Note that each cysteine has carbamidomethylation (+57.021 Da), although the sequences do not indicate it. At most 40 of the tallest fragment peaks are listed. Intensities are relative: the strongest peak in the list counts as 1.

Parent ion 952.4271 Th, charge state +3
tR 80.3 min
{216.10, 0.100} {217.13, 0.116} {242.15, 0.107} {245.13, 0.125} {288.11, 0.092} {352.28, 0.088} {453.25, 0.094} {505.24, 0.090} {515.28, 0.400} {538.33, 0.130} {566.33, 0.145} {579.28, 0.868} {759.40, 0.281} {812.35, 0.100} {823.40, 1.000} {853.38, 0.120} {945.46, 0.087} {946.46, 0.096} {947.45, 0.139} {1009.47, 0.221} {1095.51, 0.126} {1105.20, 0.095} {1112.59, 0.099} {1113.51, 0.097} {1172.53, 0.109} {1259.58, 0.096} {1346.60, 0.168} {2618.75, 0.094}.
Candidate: IAGPGGISMYM(ox)TADQSSYWPFPSTM(ox)K, 70%; IAGPGGISM(ox)YMTADQSSYWPFPSTM(ox)K, 20%
The doubt is over which residue is modified.
Taxon: Aspergillus brasiliensis
Observed mass: 2854.259 Da
Interpreted peaks, taking the likeliest candidate: 579.28 y5, 823.40 y7, 1009.47 y8, 505.24 y8(2+), 1172.53 y9, 1259.58 y10, 1346.60 y11, 242.15 b3, 453.25 b6, 566.33 b7, 947.45 b10, 515.28 y5-CH4SO, 759.40 y7-CH4SO, 538.33 a7, 216.10 int QS, 217.13 int PF-CO, 245.13 int PF, 288.11 int TAD

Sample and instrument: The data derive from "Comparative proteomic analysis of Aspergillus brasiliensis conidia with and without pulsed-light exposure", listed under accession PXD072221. The sample was prepared from Aspergillus brasiliensis CBS 101740. Sample conditions: strain: CBS 101740; material: conidia; treatment: untreated control; dose: 0 J/cm2. Protease used: trypsin. For these measurements the instrument was Q Exactive HF.